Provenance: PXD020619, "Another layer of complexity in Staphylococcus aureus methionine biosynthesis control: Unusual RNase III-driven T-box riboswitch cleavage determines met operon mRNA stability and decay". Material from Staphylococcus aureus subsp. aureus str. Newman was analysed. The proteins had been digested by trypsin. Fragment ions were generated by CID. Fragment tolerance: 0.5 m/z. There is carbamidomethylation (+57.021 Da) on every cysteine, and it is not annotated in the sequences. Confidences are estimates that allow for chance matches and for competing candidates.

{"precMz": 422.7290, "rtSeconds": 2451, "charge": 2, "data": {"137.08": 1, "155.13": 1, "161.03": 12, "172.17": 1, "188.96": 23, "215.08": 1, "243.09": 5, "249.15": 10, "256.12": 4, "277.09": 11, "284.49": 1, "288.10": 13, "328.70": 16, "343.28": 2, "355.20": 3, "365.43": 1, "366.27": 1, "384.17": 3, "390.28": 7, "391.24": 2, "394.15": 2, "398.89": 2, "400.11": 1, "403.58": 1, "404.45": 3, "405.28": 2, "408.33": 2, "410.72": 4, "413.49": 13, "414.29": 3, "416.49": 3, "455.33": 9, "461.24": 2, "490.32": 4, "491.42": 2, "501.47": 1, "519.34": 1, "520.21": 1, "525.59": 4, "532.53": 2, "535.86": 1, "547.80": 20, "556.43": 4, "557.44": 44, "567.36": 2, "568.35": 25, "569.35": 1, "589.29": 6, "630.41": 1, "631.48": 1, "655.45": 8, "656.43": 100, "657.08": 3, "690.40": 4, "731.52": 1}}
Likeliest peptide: GMVMAVTK[+8.0142] - 99%
Formula: C29[13C]6H65N7[15N]2O10S2
Calculated monoisotopic mass: 843.4438 Da
Matched intensity: 60%
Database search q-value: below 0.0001
Source protein: Threonine synthase (thrC, A0A0H3KG89)
Position in protein: 64-71
Measured neutral mass: 843.443 Da
Assignments:
656.43  y6
557.44  y5
188.96  b2
328.70  y6++
288.10  b3
413.49  precursor-H2O++
161.03  a2
589.29  b6
256.12  y2
490.32  b5
690.40  b7
355.20  y3
408.33  y4-H2O